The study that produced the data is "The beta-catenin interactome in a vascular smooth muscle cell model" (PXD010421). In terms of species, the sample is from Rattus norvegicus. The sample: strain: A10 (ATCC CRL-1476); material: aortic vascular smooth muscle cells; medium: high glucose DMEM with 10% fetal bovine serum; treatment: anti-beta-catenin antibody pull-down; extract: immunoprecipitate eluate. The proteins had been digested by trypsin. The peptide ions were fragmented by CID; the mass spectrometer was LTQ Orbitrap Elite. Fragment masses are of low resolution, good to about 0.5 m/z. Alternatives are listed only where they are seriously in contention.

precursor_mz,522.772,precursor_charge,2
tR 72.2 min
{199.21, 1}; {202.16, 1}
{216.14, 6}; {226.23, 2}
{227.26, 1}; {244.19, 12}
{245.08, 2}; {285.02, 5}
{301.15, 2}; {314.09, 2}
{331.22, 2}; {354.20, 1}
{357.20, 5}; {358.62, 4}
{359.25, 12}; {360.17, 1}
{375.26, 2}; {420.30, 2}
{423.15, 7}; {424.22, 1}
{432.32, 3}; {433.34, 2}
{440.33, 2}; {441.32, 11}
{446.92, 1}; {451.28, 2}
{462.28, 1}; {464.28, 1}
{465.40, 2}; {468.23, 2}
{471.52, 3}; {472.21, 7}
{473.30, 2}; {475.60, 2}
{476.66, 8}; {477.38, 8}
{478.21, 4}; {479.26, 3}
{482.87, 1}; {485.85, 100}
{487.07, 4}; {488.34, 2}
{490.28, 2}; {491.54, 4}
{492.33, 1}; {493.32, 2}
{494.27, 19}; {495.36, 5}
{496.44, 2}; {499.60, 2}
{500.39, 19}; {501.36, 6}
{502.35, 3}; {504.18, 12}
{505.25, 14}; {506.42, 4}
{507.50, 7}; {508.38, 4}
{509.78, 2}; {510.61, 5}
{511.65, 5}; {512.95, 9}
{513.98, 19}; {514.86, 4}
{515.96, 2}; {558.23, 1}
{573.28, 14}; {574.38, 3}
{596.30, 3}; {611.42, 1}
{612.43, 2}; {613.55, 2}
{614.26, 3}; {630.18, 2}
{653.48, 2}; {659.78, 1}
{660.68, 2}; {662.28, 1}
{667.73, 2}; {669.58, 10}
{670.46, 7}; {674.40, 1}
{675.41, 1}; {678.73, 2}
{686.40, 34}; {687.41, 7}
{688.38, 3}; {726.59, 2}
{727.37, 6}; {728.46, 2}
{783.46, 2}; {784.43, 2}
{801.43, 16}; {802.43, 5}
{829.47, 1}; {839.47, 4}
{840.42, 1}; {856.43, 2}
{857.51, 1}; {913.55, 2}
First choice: (cam)-WDLSELPK [0.55]; else WD(cam)LSELPK [0.20]
These differ only in where the modification sits.
Fragment assignments under the best match: 216.14 = a(1); 226.23 = y(2)-H2O; 244.19 = y(2) or b(1); 357.20 = y(3); 359.25 = b(2); 360.17 = b(2) isotope; 472.21 = b(3); 473.30 = b(3) isotope; 513.98 = parent-H2O++; 573.28 = y(5); 574.38 = y(5) isotope; 686.40 = y(6); 687.41 = y(6) isotope; 801.43 = y(7); 802.43 = y(7) isotope